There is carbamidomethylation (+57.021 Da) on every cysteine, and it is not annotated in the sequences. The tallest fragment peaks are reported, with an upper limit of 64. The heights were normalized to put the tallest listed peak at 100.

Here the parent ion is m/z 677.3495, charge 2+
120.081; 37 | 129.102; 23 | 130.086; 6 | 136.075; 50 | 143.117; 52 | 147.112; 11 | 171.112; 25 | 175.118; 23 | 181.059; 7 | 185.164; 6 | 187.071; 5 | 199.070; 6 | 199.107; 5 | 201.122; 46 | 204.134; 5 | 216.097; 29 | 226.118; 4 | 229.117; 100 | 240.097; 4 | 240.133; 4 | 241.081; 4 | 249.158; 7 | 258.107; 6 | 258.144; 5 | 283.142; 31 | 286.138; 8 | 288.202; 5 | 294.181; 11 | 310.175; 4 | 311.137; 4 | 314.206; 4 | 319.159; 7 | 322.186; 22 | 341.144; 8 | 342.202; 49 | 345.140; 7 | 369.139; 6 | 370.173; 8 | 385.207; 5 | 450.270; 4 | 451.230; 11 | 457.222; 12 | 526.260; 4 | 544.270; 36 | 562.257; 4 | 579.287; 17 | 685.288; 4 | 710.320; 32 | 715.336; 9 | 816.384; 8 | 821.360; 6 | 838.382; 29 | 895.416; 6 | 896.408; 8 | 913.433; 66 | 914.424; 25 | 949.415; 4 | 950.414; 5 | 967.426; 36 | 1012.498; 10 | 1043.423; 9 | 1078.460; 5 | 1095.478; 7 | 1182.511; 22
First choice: DLIVPTGNPQDGK
Reliability: 0.99
Modifications: none
Error: -6.8 ppm
Explained intensity: 41%
Backbone bonds with an ion: 9 of 12
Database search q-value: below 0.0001
Protein: Tip-associated protein (Nxf2, Q4ZGD8)
Taxon: Mus musculus
Observed mass: 1352.684 Da
Order not fixed by the main ion series: D1-L2, G7-N8, P9-Q10
Peak assignments:
129.102: y1-18
130.086: y1-17
147.112: y1
201.122: a2
204.134: y2
229.117: b2
314.206: a3
319.159: y3
341.144: internal-PQD
342.202: b3
370.173: internal-PTGN
457.222: y9(2+)
526.260: y5-18
544.270: y5
715.336: y7
816.384: y8
895.416: y9-18
896.408: y9-17
913.433: y9
1012.498: y10

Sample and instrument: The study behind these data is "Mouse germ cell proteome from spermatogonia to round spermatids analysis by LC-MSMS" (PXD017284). Sample species: Mus musculus. Digested with trypsin. MS2 spectra: HCD, acquired on Q Exactive HF.